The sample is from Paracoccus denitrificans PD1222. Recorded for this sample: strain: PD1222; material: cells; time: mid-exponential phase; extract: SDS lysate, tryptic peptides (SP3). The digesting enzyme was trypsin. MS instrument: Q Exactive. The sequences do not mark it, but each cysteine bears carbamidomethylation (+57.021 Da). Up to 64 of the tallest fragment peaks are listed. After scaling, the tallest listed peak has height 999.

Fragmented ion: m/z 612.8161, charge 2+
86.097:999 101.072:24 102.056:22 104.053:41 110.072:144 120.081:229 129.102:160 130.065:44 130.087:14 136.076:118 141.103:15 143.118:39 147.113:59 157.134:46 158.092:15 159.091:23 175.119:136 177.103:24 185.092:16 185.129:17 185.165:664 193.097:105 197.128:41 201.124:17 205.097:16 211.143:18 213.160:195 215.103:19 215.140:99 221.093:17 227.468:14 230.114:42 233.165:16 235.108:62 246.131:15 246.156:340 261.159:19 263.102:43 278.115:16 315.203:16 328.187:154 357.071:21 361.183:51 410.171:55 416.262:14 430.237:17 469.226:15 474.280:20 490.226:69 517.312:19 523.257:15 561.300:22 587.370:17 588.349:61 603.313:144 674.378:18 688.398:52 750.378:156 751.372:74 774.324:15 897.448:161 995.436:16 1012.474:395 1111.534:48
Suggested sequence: LVDFFLEDAR (confidence 99%)
Modifications: none; Chemical formula: C57H85N13O17; Calculated monoisotopic mass: 1223.6186 Da; Precursor error: -0.8 ppm; Matched intensity: 72%; Order not shown by the fragments: none
Annotation: y1 175.119, y2 246.156, y3 361.183, y4 490.226, y5 603.313, y6 750.378, y7 897.448, y8 1012.474, y9 1111.534, b2 213.160, b3 328.187, y1-NH3 158.092, a2 185.165, internal-VD 215.103, internal-FL-CO 233.165, internal-DF-CO 235.108, internal-FL 261.159, internal-DF 263.102, internal-DFF 410.171, internal-DFFL 523.257, Imm-L/I 86.097, Imm-E 102.056, Imm-F 120.081